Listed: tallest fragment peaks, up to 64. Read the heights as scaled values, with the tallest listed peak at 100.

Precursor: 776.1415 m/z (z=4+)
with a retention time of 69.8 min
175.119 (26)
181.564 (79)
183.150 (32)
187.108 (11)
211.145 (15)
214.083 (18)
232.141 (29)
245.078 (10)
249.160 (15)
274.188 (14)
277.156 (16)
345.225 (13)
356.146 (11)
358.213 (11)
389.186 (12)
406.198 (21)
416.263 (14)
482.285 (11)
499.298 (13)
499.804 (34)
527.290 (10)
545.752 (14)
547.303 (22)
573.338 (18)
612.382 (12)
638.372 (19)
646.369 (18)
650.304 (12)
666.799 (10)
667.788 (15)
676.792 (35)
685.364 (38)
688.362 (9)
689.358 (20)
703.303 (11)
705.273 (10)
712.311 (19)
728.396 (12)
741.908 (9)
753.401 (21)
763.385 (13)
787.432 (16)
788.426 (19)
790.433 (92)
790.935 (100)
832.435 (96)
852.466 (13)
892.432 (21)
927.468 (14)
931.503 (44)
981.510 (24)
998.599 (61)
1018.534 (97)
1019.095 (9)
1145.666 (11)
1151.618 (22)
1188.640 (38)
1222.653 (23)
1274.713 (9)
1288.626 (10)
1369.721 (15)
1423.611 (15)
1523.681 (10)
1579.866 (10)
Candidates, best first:
  LHHFDLETDEDAVPIFAK(+42.01)EVDGVHK(+42.01)R, probability 0.90
Mods: acetylation on K18 and acetylation on K25
Calculated mass: 3100.5254 Da
Precursor mass error: +3.7 ppm
Explained intensity: 41%
Backbone bonds with an ion: 17 of 25
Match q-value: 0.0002
Source protein: Uncharacterized protein YGR266W (YGR266W, P53326)
Protein positions: 563-588
Observed mass: 3100.537 Da
Fragment annotation: y1 = 175.119, y2 = 345.225, y3 = 482.285, y5 = 638.372, y6 = 753.401, y7 = 852.466, y8 = 981.510, y9 = 1151.618, y10 = 1222.653, y11 = 1369.721, y11++ = 685.364, y12++ = 741.908, y13 = 1579.866, y13++ = 790.433, y13+++ = 527.290, b5 = 650.304, b6 = 763.385, b7 = 892.432, b11++ = 676.792, b12 = 1423.611, b12++ = 712.311, b9-H2O++ = 545.752, b11-H2O++ = 667.788, b12-H2O++ = 703.303, internal PIF = 358.213, internal PIFAK(+42.01)E = 728.396, y13++ M+1 = 790.935

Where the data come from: The sample analysed here came from Saccharomyces cerevisiae. Sample conditions: material: cells; medium: medium lacking leucine and uracil. The enzyme used for digestion was trypsin. The measurements used Orbitrap Eclipse as the mass spectrometer and HCD for fragmentation.